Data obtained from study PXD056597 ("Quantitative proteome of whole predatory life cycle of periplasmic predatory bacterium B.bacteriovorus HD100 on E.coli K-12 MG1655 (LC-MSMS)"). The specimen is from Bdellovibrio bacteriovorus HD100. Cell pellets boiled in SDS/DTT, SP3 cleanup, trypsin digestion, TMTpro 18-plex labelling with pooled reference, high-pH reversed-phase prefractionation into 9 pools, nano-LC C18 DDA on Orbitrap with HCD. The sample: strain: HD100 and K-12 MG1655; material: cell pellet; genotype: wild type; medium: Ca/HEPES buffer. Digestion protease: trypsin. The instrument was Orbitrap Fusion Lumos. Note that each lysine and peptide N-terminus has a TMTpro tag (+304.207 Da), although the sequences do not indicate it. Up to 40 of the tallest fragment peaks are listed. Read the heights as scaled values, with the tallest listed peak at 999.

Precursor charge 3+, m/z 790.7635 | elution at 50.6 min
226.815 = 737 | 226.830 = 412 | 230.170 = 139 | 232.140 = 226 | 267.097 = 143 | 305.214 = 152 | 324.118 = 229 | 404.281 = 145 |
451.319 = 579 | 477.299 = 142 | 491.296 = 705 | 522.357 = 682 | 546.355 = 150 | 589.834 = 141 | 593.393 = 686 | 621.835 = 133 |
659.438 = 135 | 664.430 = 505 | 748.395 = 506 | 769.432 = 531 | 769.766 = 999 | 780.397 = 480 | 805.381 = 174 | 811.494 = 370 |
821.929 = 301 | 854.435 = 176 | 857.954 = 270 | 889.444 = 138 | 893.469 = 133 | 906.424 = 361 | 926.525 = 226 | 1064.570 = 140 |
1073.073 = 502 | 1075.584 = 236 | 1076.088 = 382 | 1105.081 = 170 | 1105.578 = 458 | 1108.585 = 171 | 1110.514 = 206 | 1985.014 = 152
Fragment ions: 305.214 intact tag, 451.319 y1, 491.296 b3^2, 522.357 y2, 593.393 y3, 621.835 b5^2, 664.430 y4, 769.432 precursor-CH4SO^3, 769.766 precursor-CH4SO^3 isotope, 780.397 b8^2, 811.494 y5, 889.444 b10^2, 926.525 y6
Possible peptides: {"KEDM(ox)NTTDFAAAK": "confident"}
Modifications: oxidation on M4; Elemental formula: C84[13C]21H171N19[15N]6O33S; Precursor error: -1.3 ppm; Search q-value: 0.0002; From protein: Uncharacterized protein (Bd2030, Q6MLI0); Protein's organism: Bdellovibrio bacteriovorus